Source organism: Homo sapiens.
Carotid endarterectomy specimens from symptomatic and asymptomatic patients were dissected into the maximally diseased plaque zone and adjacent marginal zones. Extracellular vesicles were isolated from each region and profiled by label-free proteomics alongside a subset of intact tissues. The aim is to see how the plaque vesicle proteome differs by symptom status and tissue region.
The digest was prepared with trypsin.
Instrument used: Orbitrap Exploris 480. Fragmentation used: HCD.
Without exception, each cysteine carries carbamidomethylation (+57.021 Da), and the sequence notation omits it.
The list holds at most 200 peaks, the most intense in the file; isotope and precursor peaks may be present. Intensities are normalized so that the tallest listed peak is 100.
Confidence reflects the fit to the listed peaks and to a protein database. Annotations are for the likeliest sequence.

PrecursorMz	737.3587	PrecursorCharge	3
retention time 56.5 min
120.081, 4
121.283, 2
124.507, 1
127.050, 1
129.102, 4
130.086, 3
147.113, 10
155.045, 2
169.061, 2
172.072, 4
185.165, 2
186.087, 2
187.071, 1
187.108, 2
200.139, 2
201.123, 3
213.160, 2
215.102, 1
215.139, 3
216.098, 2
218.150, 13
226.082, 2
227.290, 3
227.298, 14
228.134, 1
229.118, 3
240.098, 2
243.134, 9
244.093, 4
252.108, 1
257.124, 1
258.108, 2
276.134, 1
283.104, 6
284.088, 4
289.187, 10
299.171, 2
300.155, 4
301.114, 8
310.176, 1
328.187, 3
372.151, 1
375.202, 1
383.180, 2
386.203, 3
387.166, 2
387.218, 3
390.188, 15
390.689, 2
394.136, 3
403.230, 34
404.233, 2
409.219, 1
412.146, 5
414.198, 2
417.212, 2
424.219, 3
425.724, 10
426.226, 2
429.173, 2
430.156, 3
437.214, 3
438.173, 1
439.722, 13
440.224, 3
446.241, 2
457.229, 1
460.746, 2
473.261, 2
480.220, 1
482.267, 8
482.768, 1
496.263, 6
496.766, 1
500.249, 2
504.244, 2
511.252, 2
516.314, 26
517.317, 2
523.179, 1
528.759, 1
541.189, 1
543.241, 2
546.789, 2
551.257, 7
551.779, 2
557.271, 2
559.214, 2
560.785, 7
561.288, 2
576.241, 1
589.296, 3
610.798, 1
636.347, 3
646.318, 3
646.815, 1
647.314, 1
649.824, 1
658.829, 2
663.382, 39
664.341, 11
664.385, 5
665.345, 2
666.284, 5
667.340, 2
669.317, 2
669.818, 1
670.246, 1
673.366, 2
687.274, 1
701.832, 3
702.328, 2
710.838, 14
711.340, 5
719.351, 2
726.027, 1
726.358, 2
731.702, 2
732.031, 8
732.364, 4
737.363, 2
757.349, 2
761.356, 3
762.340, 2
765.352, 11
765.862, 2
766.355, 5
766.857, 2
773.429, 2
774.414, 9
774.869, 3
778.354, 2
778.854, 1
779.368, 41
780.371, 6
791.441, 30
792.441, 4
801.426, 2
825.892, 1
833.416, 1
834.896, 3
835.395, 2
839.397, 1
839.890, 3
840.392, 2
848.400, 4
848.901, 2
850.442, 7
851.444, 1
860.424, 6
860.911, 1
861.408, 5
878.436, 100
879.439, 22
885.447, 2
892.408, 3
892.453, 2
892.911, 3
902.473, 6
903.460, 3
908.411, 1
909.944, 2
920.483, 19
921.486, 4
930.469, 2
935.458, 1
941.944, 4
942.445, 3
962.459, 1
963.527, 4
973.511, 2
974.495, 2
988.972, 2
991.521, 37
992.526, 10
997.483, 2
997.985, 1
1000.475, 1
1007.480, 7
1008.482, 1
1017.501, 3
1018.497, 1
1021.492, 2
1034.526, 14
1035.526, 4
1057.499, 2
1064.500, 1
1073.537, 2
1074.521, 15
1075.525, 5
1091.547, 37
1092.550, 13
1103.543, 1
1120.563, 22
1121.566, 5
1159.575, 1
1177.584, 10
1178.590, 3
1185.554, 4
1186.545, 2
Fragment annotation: nothing assigned
Assignment: no confident match